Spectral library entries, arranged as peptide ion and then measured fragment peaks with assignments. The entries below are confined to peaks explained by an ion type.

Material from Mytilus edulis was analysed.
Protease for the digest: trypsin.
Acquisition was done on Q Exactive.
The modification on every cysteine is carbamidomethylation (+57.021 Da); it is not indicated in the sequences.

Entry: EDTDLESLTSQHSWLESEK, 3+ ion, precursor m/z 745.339
  1331.608 / 488 y11+
  1313.588 / 218 y11-H2O+
  1230.566 / 579 y10+
  1126.510 / 122 y9-NH3+
  1015.480 / 802 y8+
  927.420 / 100 b16-H2O++
  878.424 / 822 y7+
  830.896 / 460 y14++
  821.887 / 354 y14-H2O++
  791.390 / 398 y6+
  766.369 / 686 y13++
  757.367 / 100 y13-H2O++
  666.310 / 333 y11++
  605.308 / 249 y5+
  508.245 / 129 y8++
  492.226 / 359 y4+
  443.137 / 748 b4-H2O+
  363.187 / 503 y3+
  328.113 / 317 b3-H2O+
  258.146 / 138 y2-H2O+
  245.076 / 206 b2+
  227.066 / 439 b2-H2O+
  217.081 / 474 a2+
  173.092 / 127 y3-H2O++
  159.091 / 1000 immonium W
Estimated confidence: 99%